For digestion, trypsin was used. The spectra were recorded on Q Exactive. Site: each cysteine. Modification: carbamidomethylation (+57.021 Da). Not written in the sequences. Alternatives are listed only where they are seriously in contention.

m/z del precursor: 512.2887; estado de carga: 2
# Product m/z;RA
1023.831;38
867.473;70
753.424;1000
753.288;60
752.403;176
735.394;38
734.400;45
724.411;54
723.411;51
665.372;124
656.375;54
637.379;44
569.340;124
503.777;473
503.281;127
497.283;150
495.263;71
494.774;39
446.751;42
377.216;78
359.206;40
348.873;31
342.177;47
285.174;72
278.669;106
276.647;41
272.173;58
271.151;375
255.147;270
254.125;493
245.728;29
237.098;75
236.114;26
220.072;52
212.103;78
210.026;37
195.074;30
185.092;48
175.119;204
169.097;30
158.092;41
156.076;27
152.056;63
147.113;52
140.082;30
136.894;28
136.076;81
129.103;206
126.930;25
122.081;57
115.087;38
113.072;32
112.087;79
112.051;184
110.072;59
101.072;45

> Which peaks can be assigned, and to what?
175.12  y1 +R
272.17  y2 +P
359.21  y3 +S
569.34  y5 +PI
285.17  y5^2
656.38  y6 +S
753.42  y7 +P
377.22  y7^2
271.15  b2 +NR
276.65  b5^2 +PSP
665.37  b6 +I
752.40  b7 +S
158.09  y1-17
255.15  y2-17
342.18  y3-17
446.75  y8-17^2
254.13  b2-17
734.40  b7-18
637.38  a6
724.41  a7
503.28  p-18^2
503.78  p-17^2
185.09  internal PS
112.09  imm(R-17)

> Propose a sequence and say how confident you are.
1) NRPSPISPR, probability 99%

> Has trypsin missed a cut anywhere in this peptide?
No, none.

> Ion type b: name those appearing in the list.
b2, b5, b6 and b7.